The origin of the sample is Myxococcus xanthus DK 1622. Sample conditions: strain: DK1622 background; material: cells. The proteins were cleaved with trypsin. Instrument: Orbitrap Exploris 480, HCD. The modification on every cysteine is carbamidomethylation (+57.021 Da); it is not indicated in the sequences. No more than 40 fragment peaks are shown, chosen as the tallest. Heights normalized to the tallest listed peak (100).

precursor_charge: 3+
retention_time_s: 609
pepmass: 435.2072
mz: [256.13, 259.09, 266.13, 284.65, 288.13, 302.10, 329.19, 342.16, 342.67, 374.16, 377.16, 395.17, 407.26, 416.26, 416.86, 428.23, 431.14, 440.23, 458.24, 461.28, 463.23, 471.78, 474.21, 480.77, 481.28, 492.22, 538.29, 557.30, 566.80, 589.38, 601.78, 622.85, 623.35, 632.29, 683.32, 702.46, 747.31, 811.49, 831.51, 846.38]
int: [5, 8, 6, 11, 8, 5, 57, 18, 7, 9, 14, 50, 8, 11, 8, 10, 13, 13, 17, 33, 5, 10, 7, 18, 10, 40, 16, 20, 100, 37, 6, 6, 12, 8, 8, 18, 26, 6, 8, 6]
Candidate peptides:
* GRVDM(ox)GDVEPGR 99%
Modified residues: oxidation on M5 | Formula: C51H86N18O20S | Theoretical neutral mass: 1302.5986 Da | Precursor error: +0.9 ppm | Bonds covered: 6 of 11 | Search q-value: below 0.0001 | Source protein: Bactofilin BacP (bacP, Q1D3H2) | Neutral mass: 1302.600 Da | Order not fixed by the main ion series: G1-D4, P10-R12
Assignments: 288.13 b5++, 329.19 y3+, 374.16 b7++, 428.23 b4+, 440.23 y4-H2O+, 458.24 y4+, 557.30 y5+, 632.29 b6+, 683.32 b7-CH4SO+, 747.31 b7+, 846.38 b8+
Probable second peptide in the scan: AHGEPLGDEEIKGTKR, charge 4, m/z 434.98; its peaks: 266.13 b3+, 395.17 b4+, 461.28 y4+, 492.22 b5+, 589.38 y5+, 702.46 y6+, 831.51 y7+